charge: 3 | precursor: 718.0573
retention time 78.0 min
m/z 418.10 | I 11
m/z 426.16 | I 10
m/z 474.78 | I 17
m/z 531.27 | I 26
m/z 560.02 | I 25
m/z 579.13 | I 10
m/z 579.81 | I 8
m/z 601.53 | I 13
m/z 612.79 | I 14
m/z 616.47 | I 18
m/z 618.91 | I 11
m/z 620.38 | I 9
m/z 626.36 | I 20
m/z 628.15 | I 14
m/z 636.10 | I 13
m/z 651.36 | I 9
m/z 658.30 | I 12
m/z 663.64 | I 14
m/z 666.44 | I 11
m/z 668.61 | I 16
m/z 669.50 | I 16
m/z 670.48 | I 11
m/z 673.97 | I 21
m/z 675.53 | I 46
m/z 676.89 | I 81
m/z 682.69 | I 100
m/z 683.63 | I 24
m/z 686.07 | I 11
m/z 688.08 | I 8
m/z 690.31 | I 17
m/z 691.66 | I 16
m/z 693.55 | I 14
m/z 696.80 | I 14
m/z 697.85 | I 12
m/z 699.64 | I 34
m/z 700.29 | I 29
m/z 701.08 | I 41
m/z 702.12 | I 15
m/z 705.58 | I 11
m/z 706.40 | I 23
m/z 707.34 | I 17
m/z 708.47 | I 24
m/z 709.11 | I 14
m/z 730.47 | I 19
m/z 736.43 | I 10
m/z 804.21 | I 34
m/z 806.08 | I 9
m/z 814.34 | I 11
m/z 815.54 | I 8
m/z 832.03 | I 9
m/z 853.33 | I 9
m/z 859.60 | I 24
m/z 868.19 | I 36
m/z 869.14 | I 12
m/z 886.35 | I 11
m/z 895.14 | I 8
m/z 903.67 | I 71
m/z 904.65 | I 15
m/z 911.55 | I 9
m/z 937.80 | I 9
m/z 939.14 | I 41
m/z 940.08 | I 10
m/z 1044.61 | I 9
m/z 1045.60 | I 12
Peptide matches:
1) GAFAAQM[Oxidation]IDLGLPHIVQNLK [confident]
Modified residues: oxidation on M7
Elemental formula: C97H158N26O27S
Measured neutral mass: 2151.150 Da
Order not shown by the fragments: G1-A2, G11-P13, H14-I15, V16-K20
Annotated peaks: 903.67 y(16) 2+ | 675.53 y(18) 3+ | 939.14 y(17) 2+ | 868.19 y(15) 2+ | 804.21 y(14) 2+ | 560.02 y(10) 2+ | 673.97 y(12) 2+ | 730.47 y(13) 2+ | 616.47 y(11) 2+ | 601.53 y(5) | 418.10 b(5) | 651.36 b(13) 2+

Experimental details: Protein digestion was performed with trypsin. Fragmentation mode: CID. The fragment scans are low resolution (about ±0.5 m/z).